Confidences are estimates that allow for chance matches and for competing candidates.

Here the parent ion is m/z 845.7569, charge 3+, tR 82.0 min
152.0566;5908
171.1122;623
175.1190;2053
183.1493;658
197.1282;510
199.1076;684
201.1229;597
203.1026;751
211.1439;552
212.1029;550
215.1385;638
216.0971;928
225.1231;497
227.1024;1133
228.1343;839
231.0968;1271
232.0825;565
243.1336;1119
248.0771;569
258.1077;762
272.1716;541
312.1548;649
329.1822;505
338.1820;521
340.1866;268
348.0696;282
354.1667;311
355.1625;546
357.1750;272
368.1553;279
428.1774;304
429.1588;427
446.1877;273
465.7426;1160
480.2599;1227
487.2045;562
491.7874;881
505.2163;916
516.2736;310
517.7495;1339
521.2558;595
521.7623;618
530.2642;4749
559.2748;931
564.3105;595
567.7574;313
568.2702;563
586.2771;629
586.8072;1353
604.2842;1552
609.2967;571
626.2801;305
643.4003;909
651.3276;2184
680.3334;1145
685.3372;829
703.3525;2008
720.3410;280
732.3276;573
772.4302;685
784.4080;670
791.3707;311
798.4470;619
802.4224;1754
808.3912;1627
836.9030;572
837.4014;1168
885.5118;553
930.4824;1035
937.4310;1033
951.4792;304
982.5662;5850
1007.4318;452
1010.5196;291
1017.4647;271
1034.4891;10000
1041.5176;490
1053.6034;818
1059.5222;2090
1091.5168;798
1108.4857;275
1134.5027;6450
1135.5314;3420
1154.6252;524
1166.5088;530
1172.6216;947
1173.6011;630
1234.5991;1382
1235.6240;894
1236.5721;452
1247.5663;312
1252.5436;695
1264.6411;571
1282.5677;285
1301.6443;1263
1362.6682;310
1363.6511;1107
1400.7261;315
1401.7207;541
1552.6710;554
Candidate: ETHHVVVQELEVTPEQAEAAYR
Est. probability: 99%
Other possibilities: nothing close
Formula: C110H171N31O38 | Monoisotopic mass: 2534.2401 Da | Mass error: +3.4 ppm | Backbone bonds with an ion: 19 of 21 | Species: Ruegeria pomeroyi | Precursor neutral mass: 2534.249 Da | Stretches of unproven order: E1-T2
What each peak is: int. TP-CO = 171.11, y1 = 175.12, int. TP = 199.11, int. VT = 201.12, a2 = 203.10, int. EL-CO = 215.14, int. EL-H2O = 225.12, int. PE = 227.10, int. VQ = 228.13, b2 = 231.10, int. EL = 243.13, int. QE = 258.11, y2 = 338.18, int. PEQ = 355.16, int. VQE = 357.18, b3 = 368.16, b8(2+) = 465.74, y4 = 480.26, b4-H2O = 487.20, b4 = 505.22, y9(2+) = 517.75, b9-H2O(2+) = 521.26, b9-H2O(2+) isotope = 521.76, b9(2+) = 530.26, y10-H2O(2+) = 559.27, y10(2+) = 568.27, b5-H2O = 586.28, b10(2+) = 586.81, b5 = 604.28, y5 = 609.30, int. PEQAEA = 626.28, b11(2+) = 651.33, y6 = 680.33, b6-H2O = 685.34, b6 = 703.35, b7-H2O = 784.41, y7-NH3 = 791.37, b7 = 802.42, y7 = 808.39, b8 = 930.48, y8 = 937.43, y9-NH3 = 1017.46, y9 = 1034.49, b9-H2O = 1041.52, b9 = 1059.52, y10 = 1135.53, b10 = 1172.62, y11 = 1234.60, b11 = 1301.64, y12 = 1363.65, b12 = 1400.73

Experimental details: The study covers Alteromonas macleodii and Ruegeria pomeroyi DSS-3. Sample details: strain: DSS-3; material: cells; medium: glucose + acetate. Cleaved with trypsin. Data were collected on Orbitrap Fusion.